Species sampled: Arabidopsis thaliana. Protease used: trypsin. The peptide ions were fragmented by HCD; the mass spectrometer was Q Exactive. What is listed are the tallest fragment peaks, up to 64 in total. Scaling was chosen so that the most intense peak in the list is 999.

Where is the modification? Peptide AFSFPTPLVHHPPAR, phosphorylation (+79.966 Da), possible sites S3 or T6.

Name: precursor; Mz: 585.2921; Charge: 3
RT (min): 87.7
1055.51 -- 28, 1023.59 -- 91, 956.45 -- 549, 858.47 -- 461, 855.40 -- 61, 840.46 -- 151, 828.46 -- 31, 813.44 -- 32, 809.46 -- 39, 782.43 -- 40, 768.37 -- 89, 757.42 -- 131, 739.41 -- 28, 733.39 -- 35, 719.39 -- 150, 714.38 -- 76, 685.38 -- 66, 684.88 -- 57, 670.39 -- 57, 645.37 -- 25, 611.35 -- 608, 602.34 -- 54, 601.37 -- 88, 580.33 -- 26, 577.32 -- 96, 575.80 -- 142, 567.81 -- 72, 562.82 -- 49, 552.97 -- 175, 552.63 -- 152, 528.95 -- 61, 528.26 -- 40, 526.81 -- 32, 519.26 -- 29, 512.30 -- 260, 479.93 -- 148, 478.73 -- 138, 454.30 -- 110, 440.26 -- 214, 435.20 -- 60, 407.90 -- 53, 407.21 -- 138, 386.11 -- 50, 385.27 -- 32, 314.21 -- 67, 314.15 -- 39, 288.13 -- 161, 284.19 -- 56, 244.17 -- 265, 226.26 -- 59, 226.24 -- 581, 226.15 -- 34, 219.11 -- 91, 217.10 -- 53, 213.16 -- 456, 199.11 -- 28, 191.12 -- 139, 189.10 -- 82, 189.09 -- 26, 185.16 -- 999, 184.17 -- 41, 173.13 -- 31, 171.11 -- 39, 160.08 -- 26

The signal assigned to b(3) at 386.11, y(11)++ at 611.35 and y(12)++ at 684.88 is compatible with S3 and not with T6. Modification site S3, peptide AFS[Phospho]FPTPLVHHPPAR.

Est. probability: 99%
What each peak is:
- a(2), 191.12
- b(2), 219.11
- b(3)-H3PO4, 288.13
- b(3), 386.11
- b(4)-H3PO4, 435.20
- y(4), 440.26
- y(9)++, 512.30
- precursor-H3PO4+++, 552.63
- precursor-H3PO4+++ isotope, 552.97
- y(10)++, 562.82
- y(5), 577.32
- y(11)-H2O++, 602.34
- y(11)++, 611.35
- internal-PTPLVH, 645.37
- y(12)++, 684.88
- y(12)++ isotope, 685.38
- y(6), 714.38
- y(13)-H3PO4++, 719.39
- y(13)++, 768.37
- y(7), 813.44
- y(9), 1023.59